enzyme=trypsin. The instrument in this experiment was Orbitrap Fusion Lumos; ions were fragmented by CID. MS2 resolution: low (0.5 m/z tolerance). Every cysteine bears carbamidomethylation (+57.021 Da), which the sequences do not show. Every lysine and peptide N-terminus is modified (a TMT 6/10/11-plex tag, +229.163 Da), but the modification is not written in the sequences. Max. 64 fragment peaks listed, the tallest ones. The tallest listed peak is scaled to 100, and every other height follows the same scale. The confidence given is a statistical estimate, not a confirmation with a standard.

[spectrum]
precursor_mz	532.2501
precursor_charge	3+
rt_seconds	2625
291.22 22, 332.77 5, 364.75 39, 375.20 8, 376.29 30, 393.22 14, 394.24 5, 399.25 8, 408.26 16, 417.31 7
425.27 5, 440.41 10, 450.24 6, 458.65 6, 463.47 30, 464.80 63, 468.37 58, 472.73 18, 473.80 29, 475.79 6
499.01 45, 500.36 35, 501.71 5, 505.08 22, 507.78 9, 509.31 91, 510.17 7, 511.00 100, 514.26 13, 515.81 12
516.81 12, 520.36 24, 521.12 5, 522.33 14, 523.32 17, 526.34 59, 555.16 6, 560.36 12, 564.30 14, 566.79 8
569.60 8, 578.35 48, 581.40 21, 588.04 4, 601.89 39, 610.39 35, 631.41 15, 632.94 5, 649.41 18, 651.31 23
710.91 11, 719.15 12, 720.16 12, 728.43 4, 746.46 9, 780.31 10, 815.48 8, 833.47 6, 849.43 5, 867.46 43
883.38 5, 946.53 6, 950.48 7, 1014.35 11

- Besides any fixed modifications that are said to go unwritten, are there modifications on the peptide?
  Yes: oxidation on M4 and dioxidation on W9.

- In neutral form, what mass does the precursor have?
  The expression (m/z − 1.00728) × 3 evaluates to 1593.728 Da.

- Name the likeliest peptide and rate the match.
  THLM(+15.99)SEEEW(+31.99)R - 90%

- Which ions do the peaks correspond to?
  526.34 = prec-H2O 3+; 468.37 = b2; 867.46 = y6; 601.89 = b8 2+; 364.75 = b4 2+; 376.29 = y2-NH3; 651.31 = y4; 291.22 = b3 2+; 581.40 = b3; 472.73 = b6 2+; 408.26 = b5 2+; 522.33 = y3; 393.22 = y2; 564.30 = y8 2+; 710.91 = b9 2+; 1014.35 = y7; 440.41 = a2; 780.31 = y5; 507.78 = y7 2+; 815.48 = b5; 375.20 = y2-H2O; 399.25 = b5-H2O 2+; 450.24 = b2-H2O; 425.27 = y6-H2O 2+; 849.43 = y6-H2O; 632.94 = y9 2+; 728.43 = b4